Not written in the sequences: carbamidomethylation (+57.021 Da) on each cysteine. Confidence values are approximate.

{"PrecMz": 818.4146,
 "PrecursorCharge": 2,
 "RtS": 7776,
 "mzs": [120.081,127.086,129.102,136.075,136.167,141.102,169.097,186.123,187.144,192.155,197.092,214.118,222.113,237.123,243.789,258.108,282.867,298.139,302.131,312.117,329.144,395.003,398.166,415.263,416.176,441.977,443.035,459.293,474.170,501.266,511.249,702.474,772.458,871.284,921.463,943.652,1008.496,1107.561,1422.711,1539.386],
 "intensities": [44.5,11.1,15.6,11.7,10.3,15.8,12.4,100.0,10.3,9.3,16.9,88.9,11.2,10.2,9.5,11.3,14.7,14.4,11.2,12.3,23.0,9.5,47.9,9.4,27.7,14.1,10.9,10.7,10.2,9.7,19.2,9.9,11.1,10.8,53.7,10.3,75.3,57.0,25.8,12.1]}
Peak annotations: y4 (459.293); y8 (921.463); y9 +S (1008.496); y10 +V (1107.561); y13 +DSI (1422.711); b2 +NV (214.118); b3 +D (329.144); b4 +S (416.176); y1-H2O (129.102); b2-NH3 (197.092); b3-NH3 (312.117); b4-H2O (398.166); b5-H2O (511.249); a2 (186.123); internal EQ (258.108); internal VDS (302.131); Imm-F (120.081)
Plausible peptides: {"NVDSIVSGFEEQLAK": "99%"}
Mods: none; Molecular formula: C71H114N18O26; Calculated monoisotopic mass: 1634.8152 Da; Precursor mass error: -0.3 ppm; Cleavages seen: 7 of 14; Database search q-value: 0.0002; Organism: Sparus aurata; Precursor neutral mass: 1634.815 Da

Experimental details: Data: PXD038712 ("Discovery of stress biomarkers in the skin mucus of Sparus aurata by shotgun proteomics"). The sample originates from Sparus aurata. Sample conditions: material: skin mucus; treatment: hypoxia. Enzymatic digestion was performed using trypsin. Spectra were acquired on Q Exactive.